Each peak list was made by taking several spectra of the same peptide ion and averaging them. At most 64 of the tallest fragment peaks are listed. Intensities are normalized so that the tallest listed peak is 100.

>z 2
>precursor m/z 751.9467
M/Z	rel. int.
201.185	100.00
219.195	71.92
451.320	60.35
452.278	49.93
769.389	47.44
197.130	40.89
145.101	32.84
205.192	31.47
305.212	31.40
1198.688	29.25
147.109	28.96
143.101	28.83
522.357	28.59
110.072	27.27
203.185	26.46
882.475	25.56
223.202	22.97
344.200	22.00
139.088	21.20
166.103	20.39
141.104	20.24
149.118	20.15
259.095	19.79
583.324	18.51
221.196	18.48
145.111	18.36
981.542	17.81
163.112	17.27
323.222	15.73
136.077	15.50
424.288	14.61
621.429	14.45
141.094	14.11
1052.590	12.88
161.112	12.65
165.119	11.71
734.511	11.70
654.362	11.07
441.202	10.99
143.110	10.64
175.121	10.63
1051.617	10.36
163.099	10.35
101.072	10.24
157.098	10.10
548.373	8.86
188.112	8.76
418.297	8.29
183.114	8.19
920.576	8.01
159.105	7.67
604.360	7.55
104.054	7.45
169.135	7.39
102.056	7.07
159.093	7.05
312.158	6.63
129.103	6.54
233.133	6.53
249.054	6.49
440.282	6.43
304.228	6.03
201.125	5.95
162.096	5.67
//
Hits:
#1 (itraq8)-FMADLVAK(itraq8)	99%
Modified residues: an iTRAQ 8-plex tag on the N-terminus and an iTRAQ 8-plex tag on K8
Elemental formula: C55[13C]14H115N15[15N]2O17S
Theoretical neutral mass: 1501.8788 Da
Explained intensity: 29%
Bond coverage: 7 of 7
Taxon: Escherichia coli
Order taken from the database: none
Assigned peaks: imm. M 104.054; whole tag 305.212; a1 424.288; y1 451.320; b1 452.278; y2 522.357; b2 583.324; y3 621.429; b3 654.362; y4 734.511; b4 769.389; b5 882.475; y6 920.576; b6 981.542; y7 1051.617

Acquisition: Taxonomy: Escherichia coli. The method of fragmentation was HCD.